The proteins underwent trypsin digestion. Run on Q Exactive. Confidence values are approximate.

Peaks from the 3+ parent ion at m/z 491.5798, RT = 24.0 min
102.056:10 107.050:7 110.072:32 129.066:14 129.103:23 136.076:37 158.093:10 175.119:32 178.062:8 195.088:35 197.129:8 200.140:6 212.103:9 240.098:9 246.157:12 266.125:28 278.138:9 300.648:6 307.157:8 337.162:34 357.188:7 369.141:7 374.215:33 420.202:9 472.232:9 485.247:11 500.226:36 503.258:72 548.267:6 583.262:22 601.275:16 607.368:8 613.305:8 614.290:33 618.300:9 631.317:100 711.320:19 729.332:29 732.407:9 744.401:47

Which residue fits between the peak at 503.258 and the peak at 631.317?
gap=128.059; residue=glutamine (Q); residue mass=128.059

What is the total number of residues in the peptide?
Residues: 13.

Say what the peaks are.
175.119 y1
246.157 y2
374.215 y3
503.258 y4
631.317 y5
744.401 y6
195.088 b2
266.125 b3
337.162 b4
500.226 b5
601.275 b6
729.332 b7
614.290 b11++
158.093 y1-NH3
357.188 y3-NH3
485.247 y4-H2O
613.305 y5-H2O
307.157 y5-H2O++
583.262 b6-H2O
711.320 b7-H2O
472.232 a5
102.056 imm. E
110.072 imm. H
136.076 imm. Y

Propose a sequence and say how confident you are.
GHAAYTQLQEQAR, confident

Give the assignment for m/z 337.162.
Peak m/z 337.162 -> b4: the first 4 residues (GHAA), charge 1+.

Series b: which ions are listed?
b2, b3, b4, b5, b6, b7 and b11.